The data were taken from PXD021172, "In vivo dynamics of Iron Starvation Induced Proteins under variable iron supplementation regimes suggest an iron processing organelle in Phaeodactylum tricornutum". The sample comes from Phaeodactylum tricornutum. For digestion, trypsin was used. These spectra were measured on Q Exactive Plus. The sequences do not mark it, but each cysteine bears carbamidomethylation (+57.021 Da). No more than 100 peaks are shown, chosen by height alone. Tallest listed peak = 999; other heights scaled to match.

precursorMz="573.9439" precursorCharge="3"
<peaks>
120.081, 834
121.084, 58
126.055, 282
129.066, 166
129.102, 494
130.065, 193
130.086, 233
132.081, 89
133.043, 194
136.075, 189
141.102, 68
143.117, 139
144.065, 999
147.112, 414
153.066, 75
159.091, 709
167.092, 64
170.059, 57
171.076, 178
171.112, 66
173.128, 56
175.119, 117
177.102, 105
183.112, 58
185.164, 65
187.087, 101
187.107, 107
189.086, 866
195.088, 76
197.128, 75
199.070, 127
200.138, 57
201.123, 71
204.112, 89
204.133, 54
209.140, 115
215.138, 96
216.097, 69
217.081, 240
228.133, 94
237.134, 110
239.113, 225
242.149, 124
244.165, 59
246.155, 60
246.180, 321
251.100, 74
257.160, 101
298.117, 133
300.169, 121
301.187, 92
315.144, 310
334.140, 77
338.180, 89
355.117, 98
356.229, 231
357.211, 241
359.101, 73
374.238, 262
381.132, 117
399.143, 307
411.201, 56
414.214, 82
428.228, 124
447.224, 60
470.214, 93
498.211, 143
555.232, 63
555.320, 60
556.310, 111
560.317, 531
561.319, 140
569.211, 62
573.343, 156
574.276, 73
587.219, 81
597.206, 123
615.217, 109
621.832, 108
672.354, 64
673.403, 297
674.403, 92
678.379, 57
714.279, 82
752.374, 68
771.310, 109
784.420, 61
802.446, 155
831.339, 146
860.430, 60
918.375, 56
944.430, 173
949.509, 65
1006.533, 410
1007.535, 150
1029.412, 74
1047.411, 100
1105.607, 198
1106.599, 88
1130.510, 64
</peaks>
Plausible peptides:
  DTCTHVGFELWQVK [0.99]
PTMs: only the fixed ones; Intensity explained: 64%; Observed mass: 1718.810 Da; Stretches of unproven order: D1-T2
Annotation:
- immonium F, 120.081
- immonium F 13C, 121.084
- y1-H2O, 129.102
- y1-NH3, 130.086
- immonium C(cam), 133.043
- y1, 147.112
- immonium W, 159.091
- a2, 189.086
- b2-H2O, 199.070
- internal QV-CO, 200.138
- internal HV-CO, 209.140
- b2, 217.081
- internal QV, 228.133
- internal HV, 237.134
- internal TH, 239.113
- y2, 246.180
- internal LW, 300.169
- internal WQ, 315.144
- internal GFE, 334.140
- internal THV, 338.180
- y3-H2O, 356.229
- y3-NH3, 357.211
- b3-H2O, 359.101
- y3, 374.238
- internal CTH-H2O, 381.132
- internal CTH, 399.143
- internal WQV, 414.214
- internal LWQ, 428.228
- internal GFEL, 447.224
- internal CTHV, 498.211
- y4, 560.317
- y4 13C, 561.319
- a5, 587.219
- b5-H2O, 597.206
- b5, 615.217
- y10(2+), 621.832
- y11(2+), 672.354
- y5, 673.403
- y5 13C, 674.403
- b6, 714.279
- y12(2+), 752.374
- b7, 771.310
- y6, 802.446
- b8, 918.375
- y7, 949.509
- y8, 1006.533
- y8 13C, 1007.535
- b9-H2O, 1029.412
- b9, 1047.411
- y9, 1105.607